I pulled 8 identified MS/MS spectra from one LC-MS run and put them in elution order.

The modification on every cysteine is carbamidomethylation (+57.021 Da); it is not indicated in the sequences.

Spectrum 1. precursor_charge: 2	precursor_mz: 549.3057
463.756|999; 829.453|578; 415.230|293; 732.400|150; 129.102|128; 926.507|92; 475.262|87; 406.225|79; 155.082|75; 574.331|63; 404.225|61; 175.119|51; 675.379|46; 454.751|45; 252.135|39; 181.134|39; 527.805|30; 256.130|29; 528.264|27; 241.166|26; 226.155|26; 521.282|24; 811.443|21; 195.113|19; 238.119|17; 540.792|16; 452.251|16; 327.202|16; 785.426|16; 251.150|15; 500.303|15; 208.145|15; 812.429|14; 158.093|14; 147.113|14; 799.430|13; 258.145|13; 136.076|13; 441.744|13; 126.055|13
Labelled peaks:
175.119  y1 +R
404.225  y4 +GTA
475.262  y5 +A
574.331  y6 +V
675.379  y7 +T
732.400  y8 +G
829.453  y9 +P
415.230  y9^2+
926.507  y10 +P
463.756  y10^2+
158.093  y1-NH3
811.443  y9-H2O
812.429  y9-NH3
406.225  y9-H2O^2+
454.751  y10-H2O^2+
251.150  b2-H2O
252.135  b2-NH3
241.166  a2
540.792  p-NH3^2+
155.082  PG internal
195.113  PP internal
238.119  PGT-H2O internal
256.130  PGT internal
258.145  GTV internal
452.251  PPGTV internal
Sequence: [Carbamyl]-KPPGTVAGTAR [99%]
Calculated monoisotopic mass: 1096.5989 Da
Order not shown by the fragments: G8-A10

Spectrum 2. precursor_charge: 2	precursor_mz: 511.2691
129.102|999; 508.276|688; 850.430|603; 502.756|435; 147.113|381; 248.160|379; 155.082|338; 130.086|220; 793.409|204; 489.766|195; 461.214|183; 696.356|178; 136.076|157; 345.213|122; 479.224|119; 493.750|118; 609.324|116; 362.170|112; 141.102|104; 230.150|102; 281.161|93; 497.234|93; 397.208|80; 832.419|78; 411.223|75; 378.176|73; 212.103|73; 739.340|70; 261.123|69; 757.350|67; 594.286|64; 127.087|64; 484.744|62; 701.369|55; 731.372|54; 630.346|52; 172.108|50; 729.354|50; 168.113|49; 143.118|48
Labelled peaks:
147.113  y1 +K
248.160  y2 +T
411.223  y3 +Y
508.276  y4 +P
609.324  y5 +T
696.356  y6 +S
793.409  y7 +P
397.208  y7^2+
850.430  y8 +G
172.108  b1 +[Carbamyl]-K
129.102  y1-H2O
130.086  y1-NH3
230.150  y2-H2O
832.419  y8-H2O
212.103  b2-NH3
497.234  b5-NH3
594.286  b6-NH3
757.350  b7-NH3
502.756  p-NH3^2+
127.087  GP-CO internal
155.082  GP internal
261.123  PY internal
362.170  TPY internal
136.076  imm(Y)
Sequence: [Carbamyl]-KGPSTPYTK [99%]
Calculated monoisotopic mass: 1020.5240 Da
Order not shown by the fragments: none

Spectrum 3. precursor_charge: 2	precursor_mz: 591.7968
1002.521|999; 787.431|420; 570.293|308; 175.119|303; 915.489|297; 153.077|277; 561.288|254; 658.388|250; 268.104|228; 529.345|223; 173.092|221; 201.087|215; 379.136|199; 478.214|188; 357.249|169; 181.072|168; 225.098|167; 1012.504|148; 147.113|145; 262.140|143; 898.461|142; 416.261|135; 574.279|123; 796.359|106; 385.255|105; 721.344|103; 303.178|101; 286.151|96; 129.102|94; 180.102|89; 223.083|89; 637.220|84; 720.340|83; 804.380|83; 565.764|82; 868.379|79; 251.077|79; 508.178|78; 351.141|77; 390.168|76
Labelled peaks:
175.119  y1 +R
303.178  y2 +Q
416.261  y3 +L
529.345  y4 +L
658.388  y5 +E
787.431  y6 +E
915.489  y7 +Q
1002.521  y8 +S
181.072  b1 +[Carbamyl]-H
268.104  b2 +S
286.151  y2-NH3
898.461  y7-NH3
379.136  b3-NH3
508.178  b4-NH3
637.220  b5-NH3
153.077  a1
Sequence: [Carbamyl]-HSQEELLQR [99%]
Calculated monoisotopic mass: 1181.5789 Da
Order not shown by the fragments: none

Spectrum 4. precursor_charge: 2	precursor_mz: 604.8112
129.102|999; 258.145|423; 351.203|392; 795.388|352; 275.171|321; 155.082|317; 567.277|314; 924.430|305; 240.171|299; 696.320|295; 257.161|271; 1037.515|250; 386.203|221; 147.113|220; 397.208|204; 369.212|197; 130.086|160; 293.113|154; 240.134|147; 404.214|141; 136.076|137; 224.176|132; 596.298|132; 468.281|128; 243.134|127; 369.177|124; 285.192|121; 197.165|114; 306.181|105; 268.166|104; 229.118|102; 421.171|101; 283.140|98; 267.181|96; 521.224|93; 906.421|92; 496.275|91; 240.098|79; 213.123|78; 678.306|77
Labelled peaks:
147.113  y1 +K
275.171  y2 +Q
404.214  y3 +E
567.277  y4 +Y
696.320  y5 +E
795.388  y6 +V
924.430  y7 +E
1037.515  y8 +L
285.192  b2 +[Carbamyl]-KL
129.102  y1-H2O
130.086  y1-NH3
257.161  y2-H2O
258.145  y2-NH3
386.203  y3-H2O
678.306  y5-H2O
906.421  y7-H2O
267.181  b2-H2O
268.166  b2-NH3
397.208  b3-NH3
496.275  b4-NH3
596.298  p-NH3^2+
229.118  EV internal
243.134  LE internal
293.113  EY internal
421.171  YEQ internal
521.224  EVEY internal
136.076  imm(Y)
Sequence: [Carbamyl]-KLEVEYEQK [99%]
Calculated monoisotopic mass: 1207.6085 Da
Order not shown by the fragments: none

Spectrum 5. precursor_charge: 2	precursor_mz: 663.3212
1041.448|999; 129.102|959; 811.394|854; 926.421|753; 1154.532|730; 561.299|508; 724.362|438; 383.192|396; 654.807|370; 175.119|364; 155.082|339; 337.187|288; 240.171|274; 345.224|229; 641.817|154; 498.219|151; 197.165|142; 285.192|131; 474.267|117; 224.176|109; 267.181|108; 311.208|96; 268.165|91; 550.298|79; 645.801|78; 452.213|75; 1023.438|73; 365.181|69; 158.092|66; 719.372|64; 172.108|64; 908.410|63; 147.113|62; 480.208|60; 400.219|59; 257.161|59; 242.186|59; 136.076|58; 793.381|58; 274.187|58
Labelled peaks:
175.119  y1 +R
274.187  y2 +V
345.224  y3 +A
474.267  y4 +E
561.299  y5 +S
724.362  y6 +Y
811.394  y7 +S
926.421  y8 +D
1041.448  y9 +D
1154.532  y10 +L
172.108  b1 +[Carbamyl]-K
285.192  b2 +L
400.219  b3 +D
158.092  y1-NH3
257.161  y2-NH3
793.381  y7-H2O
908.410  y8-H2O
1023.438  y9-H2O
267.181  b2-H2O
268.165  b2-NH3
383.192  b3-NH3
498.219  b4-NH3
654.807  p-NH3^2+
136.076  imm(Y)
Sequence: [Carbamyl]-KLDDSYSEAVR [99%]
Calculated monoisotopic mass: 1324.6259 Da
Order not shown by the fragments: none

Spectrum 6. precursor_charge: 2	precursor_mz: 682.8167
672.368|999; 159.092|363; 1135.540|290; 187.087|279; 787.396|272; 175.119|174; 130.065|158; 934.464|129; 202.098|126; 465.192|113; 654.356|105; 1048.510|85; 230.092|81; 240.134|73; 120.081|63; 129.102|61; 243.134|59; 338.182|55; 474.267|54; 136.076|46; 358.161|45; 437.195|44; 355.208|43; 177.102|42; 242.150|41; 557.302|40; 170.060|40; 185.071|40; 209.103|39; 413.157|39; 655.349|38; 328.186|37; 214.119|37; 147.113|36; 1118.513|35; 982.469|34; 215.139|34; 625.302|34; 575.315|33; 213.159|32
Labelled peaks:
175.119  y1 +R
474.267  y4 +GLE
575.315  y5 +T
672.368  y6 +P
787.396  y7 +D
934.464  y8 +F
1048.510  y9 +N
1135.540  y10 +S
230.092  b1 +[Carbamyl]-W
557.302  y5-H2O
654.356  y6-H2O
1118.513  y10-NH3
413.157  b3-H2O
202.098  a1
215.139  LE-CO internal
243.134  LE internal
120.081  imm(F)
159.092  imm(W)
Sequence: [Carbamyl]-WSNFDPTGLER [99%]
Calculated monoisotopic mass: 1363.6157 Da
Order not shown by the fragments: G8-E10

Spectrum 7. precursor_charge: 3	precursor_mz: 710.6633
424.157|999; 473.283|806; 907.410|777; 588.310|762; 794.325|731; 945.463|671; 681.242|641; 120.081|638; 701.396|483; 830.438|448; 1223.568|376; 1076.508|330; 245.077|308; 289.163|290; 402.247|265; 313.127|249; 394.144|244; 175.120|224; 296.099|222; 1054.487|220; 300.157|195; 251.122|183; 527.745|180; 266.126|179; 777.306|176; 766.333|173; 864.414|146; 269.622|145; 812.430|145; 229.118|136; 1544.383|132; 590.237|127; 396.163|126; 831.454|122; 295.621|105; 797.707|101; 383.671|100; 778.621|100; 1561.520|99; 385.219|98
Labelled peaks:
175.120  y1 +R
289.163  y3 +GG
402.247  y4 +I
473.283  y5 +A
588.310  y6 +D
701.396  y7 +I
830.438  y8 +E
945.463  y9 +D
1076.508  y10 +M
1223.568  y11 +F
296.099  b2 +[Carbamyl]-DH
424.157  b3 +Q
681.242  b5 +PC
794.325  b6 +I
907.410  b7 +I
1054.487  b8 +F
527.745  b8^2+
385.219  y4-NH3
812.430  y8-H2O
777.306  b6-NH3
396.163  a3
766.333  a6
229.118  ID internal
245.077  DE internal
266.126  HQ internal
300.157  IDA internal
394.144  FMD internal
120.081  imm(F)
Sequence: [Carbamyl]-DHQPCIIFMDEIDAIGGR [99%]
Calculated monoisotopic mass: 2128.9670 Da
Order not shown by the fragments: D1-H2, P4-C5

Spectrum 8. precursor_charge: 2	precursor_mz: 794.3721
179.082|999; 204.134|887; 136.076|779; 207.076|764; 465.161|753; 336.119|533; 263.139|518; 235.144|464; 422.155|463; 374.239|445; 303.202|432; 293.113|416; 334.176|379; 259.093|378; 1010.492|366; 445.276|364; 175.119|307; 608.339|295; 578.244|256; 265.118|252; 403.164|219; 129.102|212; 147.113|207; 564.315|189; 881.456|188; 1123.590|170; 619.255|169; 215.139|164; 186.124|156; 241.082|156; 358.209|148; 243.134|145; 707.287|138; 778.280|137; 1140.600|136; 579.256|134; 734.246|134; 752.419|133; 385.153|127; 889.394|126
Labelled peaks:
147.113  y1 +K
204.134  y2 +G
303.202  y3 +V
374.239  y4 +A
445.276  y5 +A
608.339  y6 +Y
881.456  y8 +CL
1010.492  y9 +E
1123.590  y10 +L
207.076  b1 +[Carbamyl]-Y
336.119  b2 +E
465.161  b3 +E
578.244  b4 +L
707.287  b5 +E
129.102  y1-H2O
186.124  y2-H2O
179.082  a1
215.139  EL-CO internal
241.082  EE-H2O internal
243.134  EL internal
259.093  EE internal
385.153  LEC-H2O internal
403.164  LEC internal
136.076  imm(Y)
Sequence: [Carbamyl]-YEELECLYAAVGK [99%]
Calculated monoisotopic mass: 1586.7287 Da
Order not shown by the fragments: C6-L7

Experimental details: Organism: Homo sapiens. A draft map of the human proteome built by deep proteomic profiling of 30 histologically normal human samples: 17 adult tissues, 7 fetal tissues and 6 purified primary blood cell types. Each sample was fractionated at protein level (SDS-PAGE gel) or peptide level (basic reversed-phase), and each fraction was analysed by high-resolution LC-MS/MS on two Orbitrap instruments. Sample details: clinical group: histologically normal; time: adult; material: CD4+ T cells; extract: basic reversed-phase peptide fractionation; method: basic reversed-phase fractionation, LTQ Orbitrap Elite; fraction: 09. enzyme=trypsin. The method of fragmentation was HCD.